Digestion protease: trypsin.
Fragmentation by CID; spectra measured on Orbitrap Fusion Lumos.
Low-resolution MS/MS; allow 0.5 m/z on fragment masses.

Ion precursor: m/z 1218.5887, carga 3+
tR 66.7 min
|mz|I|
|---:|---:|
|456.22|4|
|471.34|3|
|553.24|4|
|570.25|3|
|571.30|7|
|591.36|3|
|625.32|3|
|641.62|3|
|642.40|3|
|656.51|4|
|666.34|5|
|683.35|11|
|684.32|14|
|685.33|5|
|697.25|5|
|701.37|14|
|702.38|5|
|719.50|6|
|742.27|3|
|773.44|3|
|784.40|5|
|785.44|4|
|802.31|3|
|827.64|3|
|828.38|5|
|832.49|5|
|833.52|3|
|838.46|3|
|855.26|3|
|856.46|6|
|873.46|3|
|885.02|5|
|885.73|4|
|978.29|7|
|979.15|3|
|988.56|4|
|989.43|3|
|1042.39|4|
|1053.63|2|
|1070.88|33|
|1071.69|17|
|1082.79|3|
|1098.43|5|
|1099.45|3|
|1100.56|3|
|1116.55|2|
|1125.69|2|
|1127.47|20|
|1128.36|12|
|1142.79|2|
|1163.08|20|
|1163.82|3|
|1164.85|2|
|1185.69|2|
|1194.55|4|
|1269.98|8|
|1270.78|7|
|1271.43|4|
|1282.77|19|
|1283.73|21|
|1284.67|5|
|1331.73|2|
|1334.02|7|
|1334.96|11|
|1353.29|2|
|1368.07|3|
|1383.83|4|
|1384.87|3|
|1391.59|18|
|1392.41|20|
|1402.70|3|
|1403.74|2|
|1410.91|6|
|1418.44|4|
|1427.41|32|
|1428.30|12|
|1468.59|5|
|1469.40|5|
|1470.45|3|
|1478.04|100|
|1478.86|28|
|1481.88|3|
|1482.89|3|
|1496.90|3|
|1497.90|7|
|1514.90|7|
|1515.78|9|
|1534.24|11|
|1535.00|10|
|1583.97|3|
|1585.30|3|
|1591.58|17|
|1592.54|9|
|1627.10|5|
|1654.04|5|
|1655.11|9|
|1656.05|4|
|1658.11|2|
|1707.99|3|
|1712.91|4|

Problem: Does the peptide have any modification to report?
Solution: No modification to report.

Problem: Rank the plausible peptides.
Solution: TEDGANITADQITALGQWDATAQPSHEIQFTPAR (0.99)

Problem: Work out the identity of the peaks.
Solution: 591.36 = y5; 719.50 = y6 +Q; 832.49 = y7 +I; 1185.69 = y10 +SHE; 1282.77 = y11 +P; 1481.88 = y13 +AQ; 1070.88 = y19++; 1127.47 = y20++ +L; 1391.59 = y25++; 1534.24 = y28++ +ITA; 1655.11 = y31++ +GAN; 802.31 = b8; 873.46 = b9 +A; 988.56 = b10 +D; 1116.55 = b11 +Q; 456.22 = b5-H2O; 570.25 = b6-H2O; 683.35 = b7-H2O; 684.32 = b7-NH3; 701.37 = b7 or y6-H2O; 1269.98 = y23++ or b25-H2O++; 685.33 = b7-NH3 iso1; 833.52 = y7 iso1; 1482.89 = y13 iso1

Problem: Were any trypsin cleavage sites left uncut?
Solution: No.

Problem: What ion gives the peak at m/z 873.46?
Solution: m/z 873.46 is identified as b9, representing the first 9 residues (TEDGANITA), charge 1+.